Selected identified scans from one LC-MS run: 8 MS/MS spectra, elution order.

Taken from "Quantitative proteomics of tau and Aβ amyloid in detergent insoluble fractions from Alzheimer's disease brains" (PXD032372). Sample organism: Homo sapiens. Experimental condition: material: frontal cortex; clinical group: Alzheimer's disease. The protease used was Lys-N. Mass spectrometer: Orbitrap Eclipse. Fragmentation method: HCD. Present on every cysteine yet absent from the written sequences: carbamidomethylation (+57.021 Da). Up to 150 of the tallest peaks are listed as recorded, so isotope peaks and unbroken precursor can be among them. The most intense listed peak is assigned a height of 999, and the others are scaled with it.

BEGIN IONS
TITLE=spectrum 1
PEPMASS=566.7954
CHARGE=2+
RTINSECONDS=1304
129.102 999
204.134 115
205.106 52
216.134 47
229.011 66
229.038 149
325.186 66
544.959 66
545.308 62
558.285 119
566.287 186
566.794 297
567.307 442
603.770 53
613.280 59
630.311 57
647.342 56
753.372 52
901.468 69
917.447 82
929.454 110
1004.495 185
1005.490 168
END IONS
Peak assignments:
m/z 204.13: y2
m/z 216.13: b2
m/z 558.29: p-NH3 2+
m/z 566.79: p 2+
m/z 613.28: b6-NH3
m/z 630.31: b6
m/z 917.45: y9
m/z 929.45: b9
m/z 1004.50: y10
m/z 1005.49: y10 isotope
Peptide: KSAVEDEGLKG, fairly high, 90%

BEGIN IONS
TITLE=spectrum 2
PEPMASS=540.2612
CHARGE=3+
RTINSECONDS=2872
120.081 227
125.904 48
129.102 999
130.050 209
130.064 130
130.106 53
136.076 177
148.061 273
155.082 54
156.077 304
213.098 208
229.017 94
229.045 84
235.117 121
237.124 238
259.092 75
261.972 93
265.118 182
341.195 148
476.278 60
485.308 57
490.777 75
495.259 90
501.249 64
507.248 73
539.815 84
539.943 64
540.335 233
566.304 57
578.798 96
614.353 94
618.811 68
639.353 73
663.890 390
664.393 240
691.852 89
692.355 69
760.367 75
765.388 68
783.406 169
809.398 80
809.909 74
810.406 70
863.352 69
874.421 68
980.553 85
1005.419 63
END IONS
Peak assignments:
m/z 130.05: y1-H2O
m/z 148.06: y1
m/z 259.09: y2-H2O
m/z 485.31: b5
m/z 578.80: b11 2+
m/z 614.35: b6
m/z 863.35: y6
m/z 1005.42: y8
Peptide: KAVSVEAAERDWEE, fairly high, 90%

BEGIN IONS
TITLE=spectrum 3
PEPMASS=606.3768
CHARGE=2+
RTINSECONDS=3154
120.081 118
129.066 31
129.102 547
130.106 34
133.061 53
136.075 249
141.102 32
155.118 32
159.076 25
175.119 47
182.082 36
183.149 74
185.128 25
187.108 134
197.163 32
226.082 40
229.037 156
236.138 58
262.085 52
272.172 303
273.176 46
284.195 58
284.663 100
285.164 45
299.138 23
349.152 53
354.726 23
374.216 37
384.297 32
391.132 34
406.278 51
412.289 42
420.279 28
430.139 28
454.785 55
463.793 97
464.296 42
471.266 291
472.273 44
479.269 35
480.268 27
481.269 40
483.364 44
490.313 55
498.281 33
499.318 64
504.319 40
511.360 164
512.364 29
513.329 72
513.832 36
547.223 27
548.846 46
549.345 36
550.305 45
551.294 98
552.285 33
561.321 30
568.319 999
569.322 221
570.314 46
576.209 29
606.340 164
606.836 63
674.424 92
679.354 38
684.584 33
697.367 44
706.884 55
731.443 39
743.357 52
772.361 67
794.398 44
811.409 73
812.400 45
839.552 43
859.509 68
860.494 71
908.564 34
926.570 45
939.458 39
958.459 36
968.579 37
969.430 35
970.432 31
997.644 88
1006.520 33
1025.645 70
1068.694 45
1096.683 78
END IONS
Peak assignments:
m/z 187.11: y2
m/z 354.73: b6-H2O 2+
m/z 420.28: b7 2+
m/z 454.79: b8-H2O 2+
m/z 463.79: b8 2+
m/z 464.30: b8 2+ isotope
m/z 504.32: b9-H2O 2+
m/z 513.33: b9 2+
m/z 513.83: b9 2+ isotope
m/z 548.85: b10 2+
m/z 549.35: b10 2+ isotope
m/z 839.55: b7
m/z 908.56: b8-H2O
m/z 926.57: b8
m/z 1025.65: b9
m/z 1068.69: a10
m/z 1096.68: b10
Peptide: KLRQSLLSVAP, fairly high, 90%

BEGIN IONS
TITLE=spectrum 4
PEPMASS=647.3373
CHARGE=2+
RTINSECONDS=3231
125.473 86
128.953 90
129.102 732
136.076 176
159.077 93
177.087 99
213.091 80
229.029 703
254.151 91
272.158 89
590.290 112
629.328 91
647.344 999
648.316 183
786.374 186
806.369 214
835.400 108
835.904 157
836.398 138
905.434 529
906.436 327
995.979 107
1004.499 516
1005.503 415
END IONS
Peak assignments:
m/z 159.08: y2-H2O
m/z 177.09: y2
m/z 272.16: y3-H2O
m/z 590.29: b5
m/z 806.37: b7
m/z 905.43: b8
m/z 906.44: b8 isotope
m/z 1004.50: b9
m/z 1005.50: b9 isotope
Peptide: KFQGEDTVVIAS, fairly high, 90%

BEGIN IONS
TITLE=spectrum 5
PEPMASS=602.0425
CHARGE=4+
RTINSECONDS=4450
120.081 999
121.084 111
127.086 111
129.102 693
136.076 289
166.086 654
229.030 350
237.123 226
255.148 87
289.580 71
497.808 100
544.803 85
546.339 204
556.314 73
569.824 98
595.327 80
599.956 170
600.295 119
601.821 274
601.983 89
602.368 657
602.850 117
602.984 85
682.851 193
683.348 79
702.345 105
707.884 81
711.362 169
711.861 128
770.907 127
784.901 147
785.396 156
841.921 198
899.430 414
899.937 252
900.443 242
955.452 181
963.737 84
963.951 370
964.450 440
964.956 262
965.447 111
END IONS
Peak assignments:
m/z 120.08: imm. F
m/z 121.08: imm. F isotope
m/z 136.08: imm. Y
m/z 166.09: y1
m/z 237.12: y2
m/z 599.96: b15 3+
m/z 600.30: b15 3+ isotope
m/z 682.85: b11 2+
m/z 683.35: b11 2+ isotope
m/z 711.36: b12 2+
m/z 711.86: b12 2+ isotope
m/z 784.90: b13 2+
m/z 785.40: b13 2+ isotope
m/z 841.92: b14 2+
m/z 899.43: b15 2+
m/z 899.94: b15 2+ isotope
m/z 900.44: b15 2+ 2nd isotope
m/z 963.95: b16 2+
m/z 964.45: b16 2+ isotope
m/z 964.96: b16 2+ 2nd isotope
Peptide: KIKTADRQYMEGFNDELEAF, fairly high, 90%

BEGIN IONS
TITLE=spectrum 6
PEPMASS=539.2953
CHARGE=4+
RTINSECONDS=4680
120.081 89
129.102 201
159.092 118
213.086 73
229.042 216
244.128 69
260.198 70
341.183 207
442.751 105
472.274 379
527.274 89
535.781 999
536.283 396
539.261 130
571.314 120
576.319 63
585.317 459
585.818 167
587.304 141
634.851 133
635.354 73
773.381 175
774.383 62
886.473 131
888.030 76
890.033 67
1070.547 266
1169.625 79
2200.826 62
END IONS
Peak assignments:
m/z 159.09: imm. W
m/z 213.09: internal DP
m/z 244.13: internal DK
m/z 260.20: y2
m/z 341.18: internal PDK
m/z 442.75: b9 2+
m/z 472.27: y4
m/z 527.27: b11-NH3 2+
m/z 535.78: b11 2+
m/z 536.28: b11 2+ isotope
m/z 576.32: b12-H2O 2+
m/z 585.32: b12 2+
m/z 585.82: b12 2+ isotope
m/z 587.30: y5
m/z 634.85: b13 2+
m/z 635.35: b13 2+ isotope
m/z 773.38: y6
m/z 774.38: y6 isotope
m/z 886.47: y7
m/z 1070.55: b11
m/z 1169.63: b12
Peptide: KGRIAVGSDADVVIWDPDKL, fairly high, 90%

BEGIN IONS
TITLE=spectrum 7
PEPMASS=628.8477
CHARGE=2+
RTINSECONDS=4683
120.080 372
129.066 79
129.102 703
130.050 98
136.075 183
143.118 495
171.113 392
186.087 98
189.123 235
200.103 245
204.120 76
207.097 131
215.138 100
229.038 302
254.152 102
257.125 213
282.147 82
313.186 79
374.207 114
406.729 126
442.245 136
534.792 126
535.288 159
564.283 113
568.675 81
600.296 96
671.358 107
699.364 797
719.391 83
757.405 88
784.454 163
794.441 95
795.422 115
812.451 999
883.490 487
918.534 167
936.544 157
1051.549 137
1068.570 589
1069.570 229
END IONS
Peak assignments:
m/z 171.11: y2-H2O
m/z 186.09: internal QG
m/z 189.12: y2
m/z 200.10: internal AQ
m/z 257.13: internal AQG
m/z 313.19: internal IAQ
m/z 374.21: y4
m/z 406.73: b7 2+
m/z 442.25: b8 2+
m/z 534.79: b10 2+
m/z 600.30: b5
m/z 699.36: b6
m/z 784.45: a7
m/z 794.44: b7-H2O
m/z 795.42: b7-NH3
m/z 812.45: b7
m/z 883.49: b8
m/z 1051.55: b10-NH3
m/z 1068.57: b10
m/z 1069.57: b10 isotope
Peptide: KNIEDVIAQGIG, fairly high, 90%

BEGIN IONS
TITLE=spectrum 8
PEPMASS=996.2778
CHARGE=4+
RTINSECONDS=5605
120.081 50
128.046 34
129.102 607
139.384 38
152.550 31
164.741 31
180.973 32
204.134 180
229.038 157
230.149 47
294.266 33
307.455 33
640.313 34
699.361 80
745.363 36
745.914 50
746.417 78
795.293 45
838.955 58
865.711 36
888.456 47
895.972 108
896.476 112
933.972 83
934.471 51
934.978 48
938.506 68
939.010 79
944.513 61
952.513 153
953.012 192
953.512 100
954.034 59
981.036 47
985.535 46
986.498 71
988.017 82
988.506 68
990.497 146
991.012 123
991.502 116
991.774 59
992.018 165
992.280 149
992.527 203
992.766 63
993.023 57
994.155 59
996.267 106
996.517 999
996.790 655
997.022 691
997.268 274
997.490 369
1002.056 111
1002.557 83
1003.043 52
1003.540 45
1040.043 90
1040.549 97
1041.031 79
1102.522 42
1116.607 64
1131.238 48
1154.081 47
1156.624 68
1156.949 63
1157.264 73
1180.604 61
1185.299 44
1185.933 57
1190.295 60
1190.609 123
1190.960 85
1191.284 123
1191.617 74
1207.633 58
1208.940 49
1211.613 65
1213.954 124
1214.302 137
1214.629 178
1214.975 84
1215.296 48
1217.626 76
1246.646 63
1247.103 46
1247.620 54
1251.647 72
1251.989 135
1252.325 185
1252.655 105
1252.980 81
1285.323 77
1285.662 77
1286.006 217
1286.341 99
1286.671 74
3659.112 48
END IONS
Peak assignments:
m/z 120.08: imm. F
m/z 204.13: y2
m/z 230.15: b2
m/z 745.91: b13 2+
m/z 746.42: b13 2+ isotope
m/z 838.96: b15 2+
m/z 895.97: b16 2+
m/z 896.48: b16 2+ isotope
m/z 933.97: y17 2+
m/z 934.47: y17 2+ isotope
m/z 934.98: y17 2+ 2nd isotope
m/z 952.51: b17 2+
m/z 953.01: b17 2+ isotope
m/z 953.51: b17 2+ 2nd isotope
m/z 990.50: y18 2+
m/z 991.77: p-H2O 4+
m/z 992.02: p-NH3 4+
m/z 1002.06: b18 2+
m/z 1002.56: b18 2+ isotope
m/z 1040.04: y19 2+
m/z 1040.55: y19 2+ isotope
m/z 1190.30: y32 3+
m/z 1213.95: y33 3+
m/z 1246.65: y23 2+
m/z 1251.65: y34 3+
m/z 1251.99: y34 3+ isotope
m/z 1252.33: y34 3+ 2nd isotope
m/z 1252.66: y34 3+ 3rd isotope
m/z 1285.32: y35 3+
m/z 1285.66: y35 3+ isotope
m/z 1286.01: y35 3+ 2nd isotope
m/z 1286.34: y35 3+ 3rd isotope
Peptide: KTIATSQNRIYLTADNLVLNLQDESFTRGSDSLIKG, fairly high, 90%